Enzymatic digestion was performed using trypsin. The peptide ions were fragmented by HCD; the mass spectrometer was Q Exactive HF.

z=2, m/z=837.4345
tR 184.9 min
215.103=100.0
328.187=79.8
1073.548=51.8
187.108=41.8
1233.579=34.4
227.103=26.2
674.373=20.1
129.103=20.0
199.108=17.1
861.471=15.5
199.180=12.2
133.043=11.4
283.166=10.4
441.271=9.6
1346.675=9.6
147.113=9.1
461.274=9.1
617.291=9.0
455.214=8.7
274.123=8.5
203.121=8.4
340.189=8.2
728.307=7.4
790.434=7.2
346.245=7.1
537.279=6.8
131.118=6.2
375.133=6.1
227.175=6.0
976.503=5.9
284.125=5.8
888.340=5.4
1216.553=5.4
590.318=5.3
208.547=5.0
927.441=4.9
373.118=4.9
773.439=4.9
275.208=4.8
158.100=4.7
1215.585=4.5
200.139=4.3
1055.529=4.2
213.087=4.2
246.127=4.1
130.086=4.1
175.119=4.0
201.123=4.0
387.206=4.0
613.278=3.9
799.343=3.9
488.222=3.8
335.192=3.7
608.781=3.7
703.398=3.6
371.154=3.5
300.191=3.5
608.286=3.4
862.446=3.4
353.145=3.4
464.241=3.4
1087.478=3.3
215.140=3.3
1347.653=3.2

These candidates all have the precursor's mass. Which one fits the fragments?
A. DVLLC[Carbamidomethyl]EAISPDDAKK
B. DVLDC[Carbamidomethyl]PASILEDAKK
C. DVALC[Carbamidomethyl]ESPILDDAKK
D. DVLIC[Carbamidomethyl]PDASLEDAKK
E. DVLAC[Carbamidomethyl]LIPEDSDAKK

DVLIC[Carbamidomethyl]PDASLEDAKK, listed as D.

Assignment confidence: secure, 99%
Ions assigned: {"y1-H2O": 129.103, "y1-NH3": 130.086, "immonium C(cam)": 133.043, "y1": 147.113, "a2": 187.108, "internal-LI-CO": 199.180, "internal-AK": 200.139, "internal-SL": 201.123, "internal-PD": 213.087, "b2": 215.103, "internal-LI": 227.175, "internal-IC[Carbamidomethyl]-CO": 246.127, "internal-IC[Carbamidomethyl]": 274.123, "y2": 275.208, "internal-PDA": 284.125, "a3": 300.191, "b3": 328.187, "y3": 346.245, "internal-PDAS": 371.154, "internal-C[Carbamidomethyl]PD": 373.118, "y7-NH3 2+": 387.206, "b4": 441.271, "y4": 461.274, "y10 2+": 537.279, "y5": 590.318, "y11-H2O 2+": 608.286, "y11-NH3 2+": 608.781, "y11 2+": 617.291, "y6": 703.398, "y7": 790.434, "y8": 861.471, "y9": 976.503, "y10-H2O": 1055.529, "y10": 1073.548, "y11-NH3": 1216.553, "y11": 1233.579, "y12": 1346.675}